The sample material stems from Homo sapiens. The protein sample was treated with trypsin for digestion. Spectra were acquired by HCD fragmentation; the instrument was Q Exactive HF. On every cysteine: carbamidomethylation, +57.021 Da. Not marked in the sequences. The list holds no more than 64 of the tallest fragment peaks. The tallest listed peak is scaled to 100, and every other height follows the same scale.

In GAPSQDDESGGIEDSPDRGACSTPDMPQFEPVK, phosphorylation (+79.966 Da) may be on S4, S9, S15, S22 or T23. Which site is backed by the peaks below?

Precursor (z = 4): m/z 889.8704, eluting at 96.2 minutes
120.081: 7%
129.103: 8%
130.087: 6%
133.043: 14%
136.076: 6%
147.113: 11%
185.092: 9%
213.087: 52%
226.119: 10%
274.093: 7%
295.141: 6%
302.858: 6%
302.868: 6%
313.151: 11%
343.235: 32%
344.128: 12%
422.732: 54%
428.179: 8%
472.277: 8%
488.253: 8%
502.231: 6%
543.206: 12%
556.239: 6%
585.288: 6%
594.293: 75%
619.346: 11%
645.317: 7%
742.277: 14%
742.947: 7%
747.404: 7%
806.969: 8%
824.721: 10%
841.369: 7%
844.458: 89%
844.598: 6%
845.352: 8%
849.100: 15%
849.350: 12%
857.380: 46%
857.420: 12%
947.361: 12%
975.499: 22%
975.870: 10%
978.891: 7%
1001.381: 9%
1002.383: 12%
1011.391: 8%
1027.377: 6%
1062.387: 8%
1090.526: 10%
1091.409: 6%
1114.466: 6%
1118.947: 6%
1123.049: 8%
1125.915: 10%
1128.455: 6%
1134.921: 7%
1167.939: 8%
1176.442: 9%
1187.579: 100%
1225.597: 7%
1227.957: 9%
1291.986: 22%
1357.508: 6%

With the modification on S15 there is a fit to b11 at 1001.381 and b12 at 1114.466; with it on S9 there is not. Looking at b18++ at 947.361, b19++ at 975.870 and b20++ at 1011.391, the match is with S15, not with S22. For b18++ at 947.361, b19++ at 975.870 and b20++ at 1011.391, S15 gives a match and placement on T23 gives none. The site is S15: GAPSQDDESGGIEDS[Phospho]PDRGACSTPDMPQFEPVK.

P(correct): 0.98
Fragment assignments:
- imm(F), 120.081
- y1-H2O, 129.103
- y1-NH3, 130.087
- imm(C(cam)), 133.043
- y1, 147.113
- internal PS, 185.092
- internal PD, 213.087
- b3, 226.119
- b4-H2O, 295.141
- b4, 313.151
- y3, 343.235
- internal PDM, 344.128
- y7++, 422.732
- internal PSQD, 428.179
- y4, 472.277
- y8++, 488.253
- internal PQFE, 502.231
- internal PSQDD, 543.206
- b6, 556.239
- y10-H2O++, 585.288
- y10++, 594.293
- y5, 619.346
- y6, 747.404
- y7, 844.458
- b18++, 947.361
- y8, 975.499
- b19++, 975.870
- b11, 1001.381
- b20-H2O++, 1002.383
- b20++, 1011.391
- y9, 1090.526
- b21++, 1091.409
- b12, 1114.466
- b22-H2O++, 1125.915
- b22++, 1134.921
- b23-H2O++, 1176.442
- y10, 1187.579